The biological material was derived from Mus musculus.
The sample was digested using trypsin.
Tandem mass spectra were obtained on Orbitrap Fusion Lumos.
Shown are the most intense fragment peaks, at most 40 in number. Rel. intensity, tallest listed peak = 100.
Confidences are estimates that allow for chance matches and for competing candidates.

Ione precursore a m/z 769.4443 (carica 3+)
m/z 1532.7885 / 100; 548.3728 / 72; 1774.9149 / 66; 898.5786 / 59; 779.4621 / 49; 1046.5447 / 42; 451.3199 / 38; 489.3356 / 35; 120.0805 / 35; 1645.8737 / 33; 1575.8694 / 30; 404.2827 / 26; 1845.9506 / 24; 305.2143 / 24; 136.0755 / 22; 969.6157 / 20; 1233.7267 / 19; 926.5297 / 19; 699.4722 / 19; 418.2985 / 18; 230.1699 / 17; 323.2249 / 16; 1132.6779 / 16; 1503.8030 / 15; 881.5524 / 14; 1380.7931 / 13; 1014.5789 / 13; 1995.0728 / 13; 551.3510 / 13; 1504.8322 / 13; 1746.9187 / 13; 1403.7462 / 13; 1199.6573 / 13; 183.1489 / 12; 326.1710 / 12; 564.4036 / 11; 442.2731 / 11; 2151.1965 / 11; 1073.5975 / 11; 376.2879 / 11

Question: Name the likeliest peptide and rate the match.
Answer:
1. (+304.21)-VFLDFFTYAPPK(+304.21)PR - confident

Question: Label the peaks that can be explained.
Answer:
Imm-F 120.0805
Imm-Y 136.0755
whole tag 305.2143
a1 376.2879
b1 404.2827
b2 551.3510
b4 779.4621
y5-NH3 881.5524
y5 898.5786
b5 926.5297
y6 969.6157
b6 1073.5975
y7 1132.6779
y8 1233.7267
y9 1380.7931

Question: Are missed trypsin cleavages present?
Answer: There are none.

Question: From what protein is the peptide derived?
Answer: Pumilio homolog 3 (Pum3, Q8BKS9), residues 330 to 343 (not unique: other genes encoding it, 1).